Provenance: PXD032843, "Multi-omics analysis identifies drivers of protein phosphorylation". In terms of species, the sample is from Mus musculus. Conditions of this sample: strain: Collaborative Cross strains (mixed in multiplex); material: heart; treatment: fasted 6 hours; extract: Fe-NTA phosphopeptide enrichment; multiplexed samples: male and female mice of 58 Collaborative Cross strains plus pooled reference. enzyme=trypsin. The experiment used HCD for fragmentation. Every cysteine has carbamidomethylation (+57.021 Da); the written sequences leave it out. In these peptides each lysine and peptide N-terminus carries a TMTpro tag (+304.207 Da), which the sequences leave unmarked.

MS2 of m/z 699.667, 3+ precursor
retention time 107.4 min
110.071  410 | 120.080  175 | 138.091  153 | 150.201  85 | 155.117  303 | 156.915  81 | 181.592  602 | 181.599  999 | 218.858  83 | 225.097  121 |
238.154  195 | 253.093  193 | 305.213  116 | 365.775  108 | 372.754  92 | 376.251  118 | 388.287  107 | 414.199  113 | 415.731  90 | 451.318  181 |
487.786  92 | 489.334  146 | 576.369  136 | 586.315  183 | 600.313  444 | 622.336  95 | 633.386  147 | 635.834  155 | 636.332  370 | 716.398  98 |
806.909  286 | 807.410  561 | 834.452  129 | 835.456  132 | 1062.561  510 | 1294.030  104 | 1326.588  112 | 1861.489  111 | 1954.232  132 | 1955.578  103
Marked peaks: 1062.561 is b7; 600.313 is b8++; 110.071 is imm. H; 806.909 is b12++; 635.834 is b9++; 489.334 is b2; 576.369 is b3; 835.456 is b5 13C; 834.452 is b5; 376.251 is b1; 305.213 is intact tag; 414.199 is int. ALND
First choice: AISEELDHALNDM[Oxidation]TSM [70%] or AISEELDHALNDMTSM[Oxidation] [20%]
Too few site-determining ions to place the modification firmly.
Protein match: Tropomyosin 1, alpha (Tpm1, Q8BSH3); Residues: 269-284